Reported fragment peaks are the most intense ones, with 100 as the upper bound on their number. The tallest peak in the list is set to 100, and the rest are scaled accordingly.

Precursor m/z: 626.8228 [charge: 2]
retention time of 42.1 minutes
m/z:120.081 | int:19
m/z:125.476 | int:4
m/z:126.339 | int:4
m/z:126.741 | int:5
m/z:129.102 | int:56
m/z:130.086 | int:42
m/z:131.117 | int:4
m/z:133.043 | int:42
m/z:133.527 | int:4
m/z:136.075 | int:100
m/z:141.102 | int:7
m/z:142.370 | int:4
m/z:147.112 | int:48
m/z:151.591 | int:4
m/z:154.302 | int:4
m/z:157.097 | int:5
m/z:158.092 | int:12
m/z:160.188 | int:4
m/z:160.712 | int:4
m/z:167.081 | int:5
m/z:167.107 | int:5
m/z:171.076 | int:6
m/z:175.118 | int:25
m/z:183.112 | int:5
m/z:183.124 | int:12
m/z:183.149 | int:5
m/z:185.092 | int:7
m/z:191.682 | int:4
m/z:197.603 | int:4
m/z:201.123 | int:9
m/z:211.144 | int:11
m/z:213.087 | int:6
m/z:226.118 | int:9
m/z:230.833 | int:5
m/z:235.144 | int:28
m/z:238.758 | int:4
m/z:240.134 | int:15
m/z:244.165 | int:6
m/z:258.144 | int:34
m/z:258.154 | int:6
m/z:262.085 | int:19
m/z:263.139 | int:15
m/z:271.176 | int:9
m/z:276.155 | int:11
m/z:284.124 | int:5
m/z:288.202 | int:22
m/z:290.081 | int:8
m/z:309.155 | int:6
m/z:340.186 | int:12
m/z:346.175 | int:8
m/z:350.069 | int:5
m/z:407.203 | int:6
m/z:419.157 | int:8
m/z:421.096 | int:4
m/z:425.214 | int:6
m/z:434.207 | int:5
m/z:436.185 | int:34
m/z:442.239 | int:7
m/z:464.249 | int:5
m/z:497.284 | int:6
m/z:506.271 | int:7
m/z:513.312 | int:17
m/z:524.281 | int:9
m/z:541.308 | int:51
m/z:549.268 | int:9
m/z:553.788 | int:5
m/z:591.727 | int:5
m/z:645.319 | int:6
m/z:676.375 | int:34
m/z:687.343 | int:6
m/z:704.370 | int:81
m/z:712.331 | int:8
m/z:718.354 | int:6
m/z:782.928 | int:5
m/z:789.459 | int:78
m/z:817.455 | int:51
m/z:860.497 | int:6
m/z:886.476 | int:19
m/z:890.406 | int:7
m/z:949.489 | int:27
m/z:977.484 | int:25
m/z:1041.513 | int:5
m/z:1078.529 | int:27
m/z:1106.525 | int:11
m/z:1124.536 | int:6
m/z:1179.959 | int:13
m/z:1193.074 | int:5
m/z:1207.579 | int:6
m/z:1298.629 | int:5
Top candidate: (+26.02)-RGTTVYLC(+57.02)EK
Chance of being right: 0.80
Alternative assignments: n/a
Peak annotations:
- 136.075: immonium Y
- 704.370: b(6)
- 789.459: a(7)
- 129.102: y(1)-18
- 817.455: b(7)
- 541.308: b(5)
- 147.112: y(1)
- 133.043: immonium C(cam)
- 130.086: y(1)-17
- 258.144: y(2)-18
- 436.185: y(3)
- 676.375: a(6)
- 235.144: VY-28 internal
- 949.489: a(8)
- 1078.529: a(9)
- 977.484: b(8)
- 262.085: C(+57.02)E-28 internal
- 513.312: a(5)
- 263.139: VY internal
- 183.124: b(1)
- 276.155: y(2)
- 1106.525: b(9)
- 201.123: TV internal
- 549.268: y(4)
- 524.281: b(5)-17
- 712.331: y(5)
- 419.157: y(3)-17
- 290.081: C(+57.02)E internal
- 442.239: b(4)
- 425.214: b(4)-17
- 687.343: b(6)-17
- 183.112: TV-18 internal

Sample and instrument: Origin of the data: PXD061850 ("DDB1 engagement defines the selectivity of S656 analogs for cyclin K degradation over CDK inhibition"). organism=Homo sapiens. Sample conditions: strain: OCI-AML5; material: cells. Enzymatic digestion was performed using trypsin. The fragmentation method was HCD, and the measurements were made on Q Exactive HF.